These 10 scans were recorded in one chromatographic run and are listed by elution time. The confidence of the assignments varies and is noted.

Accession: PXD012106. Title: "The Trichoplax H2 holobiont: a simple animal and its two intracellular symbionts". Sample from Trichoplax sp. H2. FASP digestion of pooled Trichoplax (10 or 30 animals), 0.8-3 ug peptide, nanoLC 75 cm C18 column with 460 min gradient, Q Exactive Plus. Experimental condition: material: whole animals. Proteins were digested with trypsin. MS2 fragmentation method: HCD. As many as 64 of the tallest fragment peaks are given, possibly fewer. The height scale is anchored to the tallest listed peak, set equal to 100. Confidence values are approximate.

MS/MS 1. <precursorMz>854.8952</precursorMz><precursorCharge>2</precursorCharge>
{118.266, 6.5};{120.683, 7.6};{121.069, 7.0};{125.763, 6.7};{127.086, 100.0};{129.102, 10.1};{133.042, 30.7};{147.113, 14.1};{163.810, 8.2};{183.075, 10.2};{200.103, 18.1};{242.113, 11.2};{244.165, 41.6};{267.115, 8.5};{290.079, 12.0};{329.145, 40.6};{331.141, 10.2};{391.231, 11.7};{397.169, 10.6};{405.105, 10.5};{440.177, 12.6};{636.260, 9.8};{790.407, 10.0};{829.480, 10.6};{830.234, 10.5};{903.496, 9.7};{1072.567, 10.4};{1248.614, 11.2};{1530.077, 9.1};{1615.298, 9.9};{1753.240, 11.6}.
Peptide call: GLC(cam)EDTEIDGQVFPK via the M+1 peak, 90%
Matched intensity: 33%
Annotated peaks: {"129.102": "y(1)-H2O", "133.042": "Imm-C(cam)", "147.113": "y(1)", "244.165": "y(2)", "331.141": "b(3)", "391.231": "y(3)", "405.105": "internal-C(cam)ED", "790.407": "y(7)", "903.496": "y(8)", "1248.614": "y(11)"}

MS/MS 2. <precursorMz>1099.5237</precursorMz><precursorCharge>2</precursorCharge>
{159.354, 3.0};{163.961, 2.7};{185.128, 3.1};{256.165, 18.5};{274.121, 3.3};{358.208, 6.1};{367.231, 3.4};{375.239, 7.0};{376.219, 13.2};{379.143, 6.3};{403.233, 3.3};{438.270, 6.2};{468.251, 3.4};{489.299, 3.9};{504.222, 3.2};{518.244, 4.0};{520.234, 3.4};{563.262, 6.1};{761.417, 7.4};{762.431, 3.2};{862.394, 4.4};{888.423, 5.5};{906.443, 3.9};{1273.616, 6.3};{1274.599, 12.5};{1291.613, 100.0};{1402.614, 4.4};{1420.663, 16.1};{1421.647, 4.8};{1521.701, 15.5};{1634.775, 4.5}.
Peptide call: LAAFC(cam)LTEPSSGSDANSIQTK via the M+1 peak, 99%
Matched intensity: 84%
Annotated peaks: {"185.128": "b(2)", "256.165": "b(3)", "274.121": "internal-C(cam)L", "358.208": "y(3)-H2O", "375.239": "a(4)", "376.219": "y(3)", "379.143": "internal-AFC(cam)", "403.233": "b(4)", "489.299": "y(4)", "563.262": "b(5)", "761.417": "y(7)", "888.423": "b(8)-H2O", "906.443": "b(8)", "1273.616": "y(13)-H2O", "1274.599": "y(13)-NH3", "1291.613": "y(13)", "1420.663": "y(14)", "1521.701": "y(15)", "1634.775": "y(16)"}

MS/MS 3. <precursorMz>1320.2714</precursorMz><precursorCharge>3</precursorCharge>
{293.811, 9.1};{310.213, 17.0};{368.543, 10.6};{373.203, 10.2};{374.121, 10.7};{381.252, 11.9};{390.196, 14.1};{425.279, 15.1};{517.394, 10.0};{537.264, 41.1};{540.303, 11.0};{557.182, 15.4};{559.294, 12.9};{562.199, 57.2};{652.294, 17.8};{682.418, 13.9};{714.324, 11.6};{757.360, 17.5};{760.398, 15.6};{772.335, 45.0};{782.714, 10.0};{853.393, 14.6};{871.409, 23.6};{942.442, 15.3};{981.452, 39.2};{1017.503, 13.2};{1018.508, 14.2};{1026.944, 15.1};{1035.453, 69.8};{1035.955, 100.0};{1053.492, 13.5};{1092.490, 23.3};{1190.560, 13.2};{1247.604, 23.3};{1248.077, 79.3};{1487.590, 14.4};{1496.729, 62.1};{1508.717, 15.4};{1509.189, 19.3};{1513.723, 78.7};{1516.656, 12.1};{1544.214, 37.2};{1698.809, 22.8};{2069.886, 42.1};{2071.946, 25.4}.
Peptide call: TSEEDPIVAWGYDPTLLPN(deam)DDDPNIHASEIDFEGGK via the M+1 peak, 65%; or TSEEDPIVAWGYDPTLLPNDDDPNIHASEIDFEGGK via the M+2 peak, 25%
Annotated peaks (top candidate): {"310.213": "internal-PIV", "374.121": "internal-EED", "381.252": "internal-PIVA", "390.196": "y(4)", "425.279": "internal-PTLL", "537.264": "y(5)", "562.199": "b(5)", "652.294": "y(6)", "757.360": "y(14) 2+", "772.335": "b(7)", "853.393": "b(8)-H2O", "871.409": "b(8)", "942.442": "b(9)", "981.452": "y(9)", "1026.944": "y(19)-H2O 2+", "1035.453": "y(10)-NH3", "1035.955": "y(19) 2+", "1092.490": "y(20) 2+", "1190.560": "y(22)-H2O 2+", "1248.077": "y(23) 2+", "1496.729": "y(14)-NH3", "1513.723": "y(14)", "1544.214": "y(28) 2+", "1698.809": "y(31) 2+"}

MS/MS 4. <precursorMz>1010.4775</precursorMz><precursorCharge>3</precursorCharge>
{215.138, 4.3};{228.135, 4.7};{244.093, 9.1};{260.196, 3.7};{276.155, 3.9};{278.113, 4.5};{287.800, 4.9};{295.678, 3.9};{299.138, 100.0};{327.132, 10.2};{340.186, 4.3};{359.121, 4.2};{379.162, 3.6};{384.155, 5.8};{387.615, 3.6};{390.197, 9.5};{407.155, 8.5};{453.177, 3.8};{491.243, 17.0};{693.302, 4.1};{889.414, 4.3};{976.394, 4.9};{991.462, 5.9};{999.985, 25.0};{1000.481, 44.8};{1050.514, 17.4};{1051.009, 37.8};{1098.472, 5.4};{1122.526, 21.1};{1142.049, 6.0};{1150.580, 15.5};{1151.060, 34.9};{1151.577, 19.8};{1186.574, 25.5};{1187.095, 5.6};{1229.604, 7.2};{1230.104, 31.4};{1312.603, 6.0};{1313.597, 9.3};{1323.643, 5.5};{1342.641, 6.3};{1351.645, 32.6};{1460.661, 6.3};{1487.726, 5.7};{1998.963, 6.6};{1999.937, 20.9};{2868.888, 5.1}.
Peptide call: YYGGESASLTPLESLFSKFEQ(deam)SDTNEK via the M+1 peak, 90%
Matched intensity: 71%
Annotated peaks: {"215.138": "internal-LT", "244.093": "internal-NE", "276.155": "y(2)", "278.113": "internal-YGG", "299.138": "a(2)", "327.132": "b(2)", "340.186": "internal-PLE", "384.155": "b(3)", "390.197": "y(3)", "407.155": "internal-YGGE", "491.243": "y(4)", "693.302": "y(6)", "991.462": "y(17)-H2O 2+", "1000.481": "y(17) 2+", "1051.009": "y(18) 2+", "1098.472": "y(9)", "1142.049": "y(20)-H2O 2+", "1151.060": "y(20) 2+", "1186.574": "y(21) 2+", "1230.104": "y(22) 2+", "1313.597": "y(11)", "1342.641": "y(25)-H2O 2+", "1351.645": "y(25) 2+", "1460.661": "y(12)", "1999.937": "y(17)"}

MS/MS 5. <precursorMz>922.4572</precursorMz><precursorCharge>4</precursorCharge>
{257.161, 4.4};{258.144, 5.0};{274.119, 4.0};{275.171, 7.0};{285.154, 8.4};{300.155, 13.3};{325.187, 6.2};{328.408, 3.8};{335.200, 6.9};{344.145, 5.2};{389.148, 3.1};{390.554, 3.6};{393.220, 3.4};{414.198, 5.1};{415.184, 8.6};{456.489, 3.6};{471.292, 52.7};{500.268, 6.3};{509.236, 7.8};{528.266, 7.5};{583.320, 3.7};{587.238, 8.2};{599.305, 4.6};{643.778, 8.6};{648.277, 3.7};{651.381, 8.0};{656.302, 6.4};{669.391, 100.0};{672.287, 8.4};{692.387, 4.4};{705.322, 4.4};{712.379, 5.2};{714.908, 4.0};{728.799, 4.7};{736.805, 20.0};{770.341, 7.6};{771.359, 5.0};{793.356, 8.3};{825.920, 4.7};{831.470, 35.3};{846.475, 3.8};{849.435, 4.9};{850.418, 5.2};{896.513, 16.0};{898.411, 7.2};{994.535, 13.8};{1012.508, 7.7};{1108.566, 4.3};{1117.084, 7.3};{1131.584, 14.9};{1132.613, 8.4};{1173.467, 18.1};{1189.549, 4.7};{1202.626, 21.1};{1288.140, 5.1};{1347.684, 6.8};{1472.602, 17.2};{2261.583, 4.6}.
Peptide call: HIEEFNQC(cam)DLGEIILGNIELC(cam)QYNIPTPVQK via the M+2 peak, 85%
Matched intensity: 63%
Annotated peaks: {"257.161": "y(2)-H2O", "258.144": "y(2)-NH3", "274.119": "internal-LC(cam)", "275.171": "y(2)", "285.154": "internal-LGN", "300.155": "internal-LGE", "325.187": "internal-NIP", "335.200": "y(6) 2+", "389.148": "internal-C(cam)DL", "414.198": "internal-GNIE", "415.184": "internal-DLGE", "471.292": "y(4)", "509.236": "b(4)", "587.238": "b(9) 2+", "643.778": "b(10) 2+", "651.381": "y(6)-H2O", "656.302": "b(5)", "669.391": "y(6)", "672.287": "b(11) 2+", "736.805": "b(12) 2+", "770.341": "b(6)", "793.356": "b(13) 2+", "896.513": "y(8)", "898.411": "b(7)", "1173.467": "b(9)", "1347.684": "y(11)", "1472.602": "b(12)"}

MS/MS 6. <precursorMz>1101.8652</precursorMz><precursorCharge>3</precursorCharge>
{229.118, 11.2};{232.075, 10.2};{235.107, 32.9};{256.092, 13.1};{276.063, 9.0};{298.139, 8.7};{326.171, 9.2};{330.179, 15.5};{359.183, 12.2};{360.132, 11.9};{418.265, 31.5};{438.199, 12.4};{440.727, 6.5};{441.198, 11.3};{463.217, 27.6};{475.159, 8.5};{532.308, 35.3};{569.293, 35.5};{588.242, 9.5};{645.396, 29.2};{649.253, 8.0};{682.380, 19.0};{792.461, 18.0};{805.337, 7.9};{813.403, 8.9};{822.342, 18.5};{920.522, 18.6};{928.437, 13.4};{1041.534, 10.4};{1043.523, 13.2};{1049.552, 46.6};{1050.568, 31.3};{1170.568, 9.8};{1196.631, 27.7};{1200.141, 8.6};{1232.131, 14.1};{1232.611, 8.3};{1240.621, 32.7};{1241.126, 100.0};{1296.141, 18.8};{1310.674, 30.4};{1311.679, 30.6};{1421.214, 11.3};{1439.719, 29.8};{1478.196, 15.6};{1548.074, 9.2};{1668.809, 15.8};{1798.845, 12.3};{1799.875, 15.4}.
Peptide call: FSLDC(cam)AQPVEDKIMDIENFEQFLNGTIK via the M+2 peak, 90%
Matched intensity: 72%
Annotated peaks: {"229.118": "internal-LD", "232.075": "internal-C(cam)A", "235.107": "b(2)", "276.063": "internal-DC(cam)", "326.171": "internal-PVE", "330.179": "b(3)-H2O", "360.132": "internal-C(cam)AQ", "418.265": "y(4)", "441.198": "internal-PVED", "463.217": "b(4)", "475.159": "internal-DC(cam)AQ", "532.308": "y(5)", "569.293": "internal-PVEDK", "645.396": "y(6)", "682.380": "internal-PVEDKI", "792.461": "y(7)", "822.342": "b(7)", "920.522": "y(8)", "1049.552": "y(9)", "1196.631": "y(10)", "1240.621": "y(21) 2+", "1241.126": "y(21) 2+ 13C", "1296.141": "y(22)-NH3 2+", "1310.674": "y(11)", "1311.679": "y(11) 13C", "1439.719": "y(12)", "1798.845": "y(15)"}

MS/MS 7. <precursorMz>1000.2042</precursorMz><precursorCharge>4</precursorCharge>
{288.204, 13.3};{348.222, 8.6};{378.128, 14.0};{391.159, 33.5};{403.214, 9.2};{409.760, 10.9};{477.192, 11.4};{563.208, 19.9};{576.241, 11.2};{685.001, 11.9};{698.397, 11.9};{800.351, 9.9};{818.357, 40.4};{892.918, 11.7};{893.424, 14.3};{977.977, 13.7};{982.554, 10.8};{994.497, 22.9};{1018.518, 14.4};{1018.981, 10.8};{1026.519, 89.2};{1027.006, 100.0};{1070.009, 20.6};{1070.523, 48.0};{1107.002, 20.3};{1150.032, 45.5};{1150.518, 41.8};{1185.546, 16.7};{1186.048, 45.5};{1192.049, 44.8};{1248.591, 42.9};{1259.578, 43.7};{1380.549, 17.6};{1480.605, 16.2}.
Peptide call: LESMDEIANDFDVFAC(cam)SPGLGAFELLKDETM(ox)MPMR via the M+2 peak, 40%; or LESMDEIANDFDVFAC(cam)SPGLGAFELLKDETMM(ox)PMR via the M+2 peak, 40%
Annotated peaks (top candidate): {"378.128": "internal-DFD", "403.214": "y(3)", "576.241": "b(5)", "800.351": "b(7)-H2O", "818.357": "b(7)", "892.918": "y(15) 2+", "893.424": "y(15) 2+ 13C", "977.977": "y(17) 2+", "994.497": "y(18)-CH4SO 2+", "1026.519": "y(18) 2+", "1070.009": "y(19) 2+", "1150.032": "y(20) 2+", "1185.546": "y(21) 2+", "1186.048": "y(21) 2+ 13C", "1380.549": "b(12)"}

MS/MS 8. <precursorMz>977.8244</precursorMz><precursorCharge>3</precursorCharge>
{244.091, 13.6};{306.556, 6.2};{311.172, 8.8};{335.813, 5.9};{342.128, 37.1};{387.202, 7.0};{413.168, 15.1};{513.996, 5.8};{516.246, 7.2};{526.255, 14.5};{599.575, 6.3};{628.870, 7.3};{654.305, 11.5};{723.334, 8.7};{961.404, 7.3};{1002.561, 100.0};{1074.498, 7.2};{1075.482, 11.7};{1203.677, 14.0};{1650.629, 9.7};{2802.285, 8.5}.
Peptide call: C(cam)LLESQDDIPEDALQSIPFLELLDR via the M+2 peak, 60%
Annotated peaks: {"244.091": "internal-QD", "342.128": "internal-PED", "387.202": "b(3)", "413.168": "internal-PEDA", "516.246": "b(4)", "654.305": "internal-PEDALQ", "961.404": "b(8)", "1002.561": "y(8)", "1074.498": "b(9)"}

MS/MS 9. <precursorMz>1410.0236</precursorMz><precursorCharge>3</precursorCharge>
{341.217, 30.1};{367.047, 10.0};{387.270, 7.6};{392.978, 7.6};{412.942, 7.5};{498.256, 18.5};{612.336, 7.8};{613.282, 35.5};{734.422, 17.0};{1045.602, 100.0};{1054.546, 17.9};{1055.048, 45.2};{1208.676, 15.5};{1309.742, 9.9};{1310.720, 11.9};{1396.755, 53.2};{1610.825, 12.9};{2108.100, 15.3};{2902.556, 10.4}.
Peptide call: NLIGVDYIGM(ox)GADYDGVSYVPTGLEDVSTYPTLFAELVR via the M+2 peak, 60%
Annotated peaks: {"341.217": "b(3)", "387.270": "y(3)", "498.256": "internal-PTGLE", "612.336": "b(6)", "613.282": "internal-PTGLED", "734.422": "y(6)", "1045.602": "y(9)", "1054.546": "y(19) 2+", "1055.048": "y(19) 2+ 13C", "1208.676": "y(10)", "1396.755": "y(12)", "1610.825": "y(14)", "2108.100": "y(19)"}

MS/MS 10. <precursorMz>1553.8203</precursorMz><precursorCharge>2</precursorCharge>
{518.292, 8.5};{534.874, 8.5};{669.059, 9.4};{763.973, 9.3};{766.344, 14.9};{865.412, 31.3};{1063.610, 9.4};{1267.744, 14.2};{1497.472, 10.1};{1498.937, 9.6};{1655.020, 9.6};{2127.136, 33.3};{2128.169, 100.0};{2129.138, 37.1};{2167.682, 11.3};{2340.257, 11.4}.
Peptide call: AFAEAFEVIPYTLAENAGLNPVAVVTELR via the M+2 peak, 55%
Annotated peaks: {"518.292": "y(4)", "766.344": "b(7)", "865.412": "b(8)", "1267.744": "y(12)", "2127.136": "y(20)"}